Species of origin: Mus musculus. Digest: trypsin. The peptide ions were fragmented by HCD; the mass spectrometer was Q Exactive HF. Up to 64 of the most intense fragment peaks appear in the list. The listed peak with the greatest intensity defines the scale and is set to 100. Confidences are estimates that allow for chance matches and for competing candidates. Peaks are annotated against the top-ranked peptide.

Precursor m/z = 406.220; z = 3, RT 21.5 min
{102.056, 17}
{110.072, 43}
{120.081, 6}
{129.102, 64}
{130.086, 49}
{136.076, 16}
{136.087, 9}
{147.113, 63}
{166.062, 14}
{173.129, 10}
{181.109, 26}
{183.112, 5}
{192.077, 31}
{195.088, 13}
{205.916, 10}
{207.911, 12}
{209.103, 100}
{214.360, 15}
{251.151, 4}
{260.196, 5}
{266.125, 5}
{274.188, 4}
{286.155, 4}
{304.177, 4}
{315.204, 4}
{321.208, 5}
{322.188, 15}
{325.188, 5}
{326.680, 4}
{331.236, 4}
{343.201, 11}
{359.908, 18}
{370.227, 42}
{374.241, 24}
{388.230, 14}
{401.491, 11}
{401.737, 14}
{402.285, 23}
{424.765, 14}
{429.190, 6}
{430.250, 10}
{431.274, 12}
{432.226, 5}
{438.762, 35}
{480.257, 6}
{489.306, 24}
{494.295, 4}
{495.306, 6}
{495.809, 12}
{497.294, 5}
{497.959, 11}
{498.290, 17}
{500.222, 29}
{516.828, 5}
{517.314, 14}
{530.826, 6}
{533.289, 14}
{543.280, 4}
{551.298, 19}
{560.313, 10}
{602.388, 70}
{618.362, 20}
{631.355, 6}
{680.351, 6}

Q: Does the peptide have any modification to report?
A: No, there is none to report.

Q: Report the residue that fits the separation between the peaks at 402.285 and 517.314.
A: The two peaks differ by 115.029; this matches aspartate (D), residue mass 115.027.

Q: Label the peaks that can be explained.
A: 147.113 -> y1 +K | 402.285 -> y3 +VR | 517.314 -> y4 +D | 618.362 -> y5 +T | 195.088 -> b2 +GH | 266.125 -> b3 +A | 429.190 -> b4 +Y | 500.222 -> b5 +A | 129.102 -> y1-H2O | 130.086 -> y1-NH3 | 110.072 -> imm. H | 136.076 -> imm. Y

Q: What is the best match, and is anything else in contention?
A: GHAYAVTDVRK
Assignment confidence: 99%